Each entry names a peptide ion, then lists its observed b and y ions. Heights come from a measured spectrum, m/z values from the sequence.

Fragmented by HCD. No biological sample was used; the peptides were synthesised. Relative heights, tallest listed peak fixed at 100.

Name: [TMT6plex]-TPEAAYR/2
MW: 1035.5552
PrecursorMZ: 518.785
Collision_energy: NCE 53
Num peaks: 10
175.119 100 y1
331.218 78 b1
338.182 10 y2
409.219 8 y3
480.257 31 y4
557.313 67 b3
609.299 7 y5
628.350 30 b4
699.387 5 b5
706.352 14 y6

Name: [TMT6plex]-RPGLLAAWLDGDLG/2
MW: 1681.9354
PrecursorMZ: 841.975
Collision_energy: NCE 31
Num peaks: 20
189.123 4 y2
386.271 6 b1
454.798 5 b7++
476.199 1 y5
547.837 12 b8++
589.283 2 y6
604.379 11 b9++
661.893 63 b10++
690.404 5 b11++
747.917 100 b12++
766.514 1 b5
775.362 2 y7
804.459 21 b13++
837.551 4 b6
908.588 7 b7
1094.667 6 b8
1207.751 3 b9
1297.679 2 y13
1322.778 3 b10
1494.827 3 b12

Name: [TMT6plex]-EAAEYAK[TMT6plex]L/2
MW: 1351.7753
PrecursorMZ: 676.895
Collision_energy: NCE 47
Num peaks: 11
132.102 2 y1
359.213 100 b1
430.250 61 b2
489.360 23 y2
501.287 48 b3
560.397 18 y3
630.330 92 b4
723.460 9 y4
793.393 27 b5
864.430 12 b6
994.577 3 y7

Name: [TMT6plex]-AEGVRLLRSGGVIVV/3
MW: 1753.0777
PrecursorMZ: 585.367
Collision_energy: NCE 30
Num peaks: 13
118.086 16 y1
217.155 40 y2
301.207 5 b1
371.724 28 b5++
428.266 2 b6++
430.250 33 b2
562.859 7 b8++
584.880 100 y11++
662.925 56 y13++
712.930 21 b12++
769.472 53 b13++
819.007 14 b14++
1012.651 7 y10

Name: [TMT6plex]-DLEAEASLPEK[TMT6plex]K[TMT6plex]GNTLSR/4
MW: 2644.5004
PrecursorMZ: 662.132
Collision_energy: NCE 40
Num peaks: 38
175.119 65 y1
262.151 12 y2
345.197 91 b1
375.235 7 y3
454.626 10 y8+++
458.281 45 b2
476.283 7 y4
502.806 4 y7++
529.991 39 y10+++
567.686 7 y11+++
587.324 100 b3
590.326 3 y5
596.696 6 y12+++
620.375 9 y13+++
647.347 16 y6
658.361 77 b4
663.390 3 y14+++
667.061 1 b12+++
681.435 10 y8++
687.069 3 y15+++
724.082 4 b14+++
745.956 6 y9++
757.765 1 b15+++
767.777 1 y17+++
787.404 70 b5
794.483 64 y10++
821.459 3 b11++
824.470 9 b17+++
851.025 9 y11++
858.441 30 b6
894.541 12 y12++
930.059 10 y13++
945.473 26 b7
994.581 6 y14++
1004.605 3 y7
1030.099 6 y15++
1058.557 4 b8
1094.620 3 y16++

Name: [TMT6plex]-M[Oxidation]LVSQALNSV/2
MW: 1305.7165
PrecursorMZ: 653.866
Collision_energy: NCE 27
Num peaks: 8
205.118 21 y2
319.161 19 y3
589.358 36 b3
676.390 11 b4
804.449 28 b5
875.486 100 b6
988.570 73 b7
1102.613 17 b8

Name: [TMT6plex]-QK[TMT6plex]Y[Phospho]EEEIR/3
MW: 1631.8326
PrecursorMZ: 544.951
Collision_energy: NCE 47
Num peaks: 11
175.119 100 y1
288.203 92 y2
358.229 20 b1
417.246 14 y3
479.762 7 b3++
544.283 15 b4++
546.288 13 y4
608.804 9 b5++
673.326 5 b6++
675.331 4 y5
918.360 3 y6

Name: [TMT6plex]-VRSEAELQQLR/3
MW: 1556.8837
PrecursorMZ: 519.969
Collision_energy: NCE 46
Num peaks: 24
175.119 76 y1
243.174 17 b2++
286.690 5 b3++
288.203 13 y2
329.239 17 b1
351.211 24 b4++
386.729 11 b5++
416.262 18 y3
451.251 100 b6++
485.340 2 b2
507.793 27 b7++
544.320 30 y4
571.822 28 b8++
615.333 3 y10++
635.851 4 b9++
657.404 38 y5
692.393 4 b10++
772.451 4 b5
786.447 16 y6
857.484 25 y7
901.494 34 b6
1014.578 9 b7
1073.559 14 y9
1142.637 6 b8

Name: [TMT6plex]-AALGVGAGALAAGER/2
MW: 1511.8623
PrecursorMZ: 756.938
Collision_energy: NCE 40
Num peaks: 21
175.119 9 y1
301.207 100 b1
372.244 100 b2
432.220 9 y4
485.328 33 b3
503.257 8 y5
542.350 51 b4
616.341 6 y6
641.418 18 b5
687.378 3 y7
698.440 19 b6
744.400 7 y8
769.477 8 b7
826.498 17 b8
872.458 13 y10
897.536 15 b9
971.527 2 y11
1010.620 3 b10
1028.548 11 y12
1141.632 7 y13
1212.670 4 y14

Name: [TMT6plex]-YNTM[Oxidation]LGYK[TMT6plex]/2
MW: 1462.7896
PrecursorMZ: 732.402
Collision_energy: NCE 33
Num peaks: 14
376.276 86 y1
393.234 100 b1
507.276 47 b2
539.339 25 y2
596.361 76 y3
608.324 35 b3
709.445 40 y4
755.360 12 b4
856.480 5 y5
868.444 8 b5
925.465 5 b6
957.528 7 y6
1071.571 9 y7
1088.528 5 b7

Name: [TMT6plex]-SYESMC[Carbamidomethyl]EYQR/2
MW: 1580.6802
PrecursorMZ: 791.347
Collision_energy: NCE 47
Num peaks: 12
175.119 100 y1
303.178 11 y2
317.202 49 b1
466.241 19 y3
480.266 34 b2
595.283 6 y4
609.308 81 b3
696.340 85 b4
827.381 23 b5
886.355 4 y6
973.387 5 y7
987.411 7 b6

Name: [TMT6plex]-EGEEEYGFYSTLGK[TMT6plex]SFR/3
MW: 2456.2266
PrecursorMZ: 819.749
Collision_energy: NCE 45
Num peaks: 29
175.119 46 y1
322.187 11 y2
359.213 39 b1
409.219 12 y3
412.253 2 y5++
416.234 21 b2
468.795 3 y6++
519.319 2 y7++
545.277 62 b3
562.835 3 y8++
644.367 2 y9++
674.319 76 b4
746.411 2 y11++
766.477 3 y4
803.362 100 b5
823.499 13 y5
827.943 1 y12++
936.583 8 y6
966.425 26 b6
1023.447 56 b7
1037.630 7 y7
1124.662 14 y8
1170.515 11 b8
1287.726 9 y9
1333.579 2 b9
1420.611 1 b10
1434.794 3 y10
1491.816 6 y11
1654.879 2 y12